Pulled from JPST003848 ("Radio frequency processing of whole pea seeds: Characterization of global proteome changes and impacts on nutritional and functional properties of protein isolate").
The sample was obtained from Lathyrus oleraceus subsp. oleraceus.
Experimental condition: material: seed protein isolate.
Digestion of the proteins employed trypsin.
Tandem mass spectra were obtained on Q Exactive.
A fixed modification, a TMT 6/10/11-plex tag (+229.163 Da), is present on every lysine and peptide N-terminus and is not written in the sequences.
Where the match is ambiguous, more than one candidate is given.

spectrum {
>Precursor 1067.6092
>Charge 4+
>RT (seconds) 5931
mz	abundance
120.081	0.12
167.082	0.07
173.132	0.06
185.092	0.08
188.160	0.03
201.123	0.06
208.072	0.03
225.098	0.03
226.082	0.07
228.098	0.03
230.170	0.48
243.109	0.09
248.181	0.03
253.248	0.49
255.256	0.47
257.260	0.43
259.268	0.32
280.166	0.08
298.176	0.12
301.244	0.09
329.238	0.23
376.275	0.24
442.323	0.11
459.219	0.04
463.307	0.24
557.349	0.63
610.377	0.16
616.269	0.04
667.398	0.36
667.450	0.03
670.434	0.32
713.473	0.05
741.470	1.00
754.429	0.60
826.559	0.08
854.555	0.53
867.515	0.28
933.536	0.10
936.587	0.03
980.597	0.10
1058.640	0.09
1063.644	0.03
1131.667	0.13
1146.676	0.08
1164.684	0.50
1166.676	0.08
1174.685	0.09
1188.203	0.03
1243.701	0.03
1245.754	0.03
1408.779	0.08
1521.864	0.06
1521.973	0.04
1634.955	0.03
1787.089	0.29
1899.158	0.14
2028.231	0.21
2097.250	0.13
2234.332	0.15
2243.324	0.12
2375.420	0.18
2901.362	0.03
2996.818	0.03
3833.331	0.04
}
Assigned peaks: imm(F) 120.081; internal-PS-H2O 167.082; internal-PS 185.092; internal-LS 201.123; intact tag 230.170; internal-QN 243.109; internal-PSL-H2O 280.166; internal-PSL 298.176; a1 301.244; b1 329.238; y1 376.275; b2 442.323; y2 463.307; b3 557.349; y3 610.377; y4 667.398; b4 670.434; a5 713.473; b5 741.470; y5 754.429; a6 826.559; b6 854.555; y6 867.515; y7 980.597; b17²⁺ 1131.667; y9-H2O 1146.676; y9 1164.684; b18²⁺ 1188.203; b10 1521.973; b13 1787.089; b15 2028.231; b16-H2O 2097.250; b18 2375.420
Best hit: VLDLAIPVNKPGQ[Ammonia-loss]LQSFLLSGTQNQPSLLSGFSK (60%); VLDLAIPVNKPGQLQ[Ammonia-loss]SFLLSGTQNQPSLLSGFSK (5%); VLDLAIPVN[Ammonia-loss]KPGQLQSFLLSGTQNQPSLLSGFSK (5%)
Observed mass: 4266.408 Da